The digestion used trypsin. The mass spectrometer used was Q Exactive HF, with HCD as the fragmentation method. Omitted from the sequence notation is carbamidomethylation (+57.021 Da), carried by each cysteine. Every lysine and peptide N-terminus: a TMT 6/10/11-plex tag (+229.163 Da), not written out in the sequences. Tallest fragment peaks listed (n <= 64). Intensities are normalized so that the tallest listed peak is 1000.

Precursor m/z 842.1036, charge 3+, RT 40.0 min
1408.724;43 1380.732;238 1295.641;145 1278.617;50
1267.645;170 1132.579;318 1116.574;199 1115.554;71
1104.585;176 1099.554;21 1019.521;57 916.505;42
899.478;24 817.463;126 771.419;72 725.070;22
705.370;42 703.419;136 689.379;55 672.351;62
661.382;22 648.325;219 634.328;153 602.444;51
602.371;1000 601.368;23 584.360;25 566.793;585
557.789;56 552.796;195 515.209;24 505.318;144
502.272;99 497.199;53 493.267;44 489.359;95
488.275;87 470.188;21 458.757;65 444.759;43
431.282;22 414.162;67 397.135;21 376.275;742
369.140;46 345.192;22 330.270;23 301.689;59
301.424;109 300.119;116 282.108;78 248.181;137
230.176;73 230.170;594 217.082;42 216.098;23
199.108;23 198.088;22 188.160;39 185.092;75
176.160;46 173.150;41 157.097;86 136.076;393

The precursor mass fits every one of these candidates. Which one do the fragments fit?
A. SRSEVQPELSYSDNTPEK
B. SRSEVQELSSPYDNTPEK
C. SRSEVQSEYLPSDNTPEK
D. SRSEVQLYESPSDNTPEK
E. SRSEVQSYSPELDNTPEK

Option C.

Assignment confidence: 0.99
Annotation: 136.076 = imm Y; 157.097 = PS-CO internal; 185.092 = PS internal; 198.088 = QS-H2O internal; 199.108 = TP internal; 216.098 = QS internal; 217.082 = SE internal; 230.170 = whole tag; 282.108 = PSD-H2O internal; 300.119 = PSD internal; 301.689 = y3++; 345.192 = b4++; 376.275 = y1; 414.162 = PSDN internal; 458.757 = b6++; 493.267 = b7-H2O++; 502.272 = b7++; 505.318 = y2; 515.209 = PSDNT internal; 557.789 = b8-H2O++; 566.793 = b8++; 584.360 = y3-H2O; 602.371 = y3; 648.325 = b9++; 661.382 = a4; 672.351 = b4-NH3; 689.379 = b4; 703.419 = y4; 771.419 = b5-NH3; 817.463 = y5; 899.478 = b6-NH3; 916.505 = b6; 1019.521 = y7; 1099.554 = y8-NH3; 1104.585 = a8; 1115.554 = b8-NH3; 1116.574 = y8; 1132.579 = b8; 1267.645 = a9; 1278.617 = b9-NH3; 1295.641 = b9; 1380.732 = a10; 1408.724 = b10